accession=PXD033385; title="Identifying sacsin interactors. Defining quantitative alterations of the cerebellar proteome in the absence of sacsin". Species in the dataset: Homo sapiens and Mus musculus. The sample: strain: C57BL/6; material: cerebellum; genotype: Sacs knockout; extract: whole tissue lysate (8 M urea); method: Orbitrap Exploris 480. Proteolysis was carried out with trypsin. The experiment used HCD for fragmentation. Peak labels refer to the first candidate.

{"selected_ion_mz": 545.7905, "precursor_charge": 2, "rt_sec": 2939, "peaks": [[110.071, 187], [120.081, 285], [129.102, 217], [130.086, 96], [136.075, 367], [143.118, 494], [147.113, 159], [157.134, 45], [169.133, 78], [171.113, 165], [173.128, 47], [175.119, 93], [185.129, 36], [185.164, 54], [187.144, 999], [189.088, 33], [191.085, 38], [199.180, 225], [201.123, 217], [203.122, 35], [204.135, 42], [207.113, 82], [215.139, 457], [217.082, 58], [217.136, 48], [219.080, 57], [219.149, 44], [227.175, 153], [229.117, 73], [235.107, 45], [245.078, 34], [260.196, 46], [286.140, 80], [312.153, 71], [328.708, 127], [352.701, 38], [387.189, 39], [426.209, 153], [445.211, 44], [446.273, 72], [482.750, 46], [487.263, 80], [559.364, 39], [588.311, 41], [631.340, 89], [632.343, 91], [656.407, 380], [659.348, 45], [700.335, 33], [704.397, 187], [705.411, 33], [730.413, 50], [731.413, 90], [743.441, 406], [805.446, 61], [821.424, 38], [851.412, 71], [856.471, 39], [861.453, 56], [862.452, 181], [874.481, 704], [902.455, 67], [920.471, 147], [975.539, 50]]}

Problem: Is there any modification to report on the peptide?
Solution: The answer is no.

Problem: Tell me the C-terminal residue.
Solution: Lysine, i.e. K.

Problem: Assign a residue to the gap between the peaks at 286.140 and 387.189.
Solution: The match is threonine (T): gap 101.049, residue mass 101.048.

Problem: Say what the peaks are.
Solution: 147.11 [y1 +K], 260.20 [y2 +L], 704.40 [y6], 352.70 [y6^2+], 805.45 [y7 +T], 920.47 [y8 +D], 171.11 [b2 +GL], 286.14 [b3 +D], 387.19 [b4 +T], 129.10 [y1-18], 130.09 [y1-17], 902.46 [y8-18], 143.12 [a2], 445.21 [int. PAFE], 120.08 [imm F]

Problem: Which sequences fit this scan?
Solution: {"GLDTPAFELK": 0.99}
Looks chimeric with: TLMSPLGITR/2 at m/z 544.81, with 175.12 [y1], 215.14 [b2], 446.27 [y4], 656.41 [y6], 743.44 [y7], 874.48 [y8]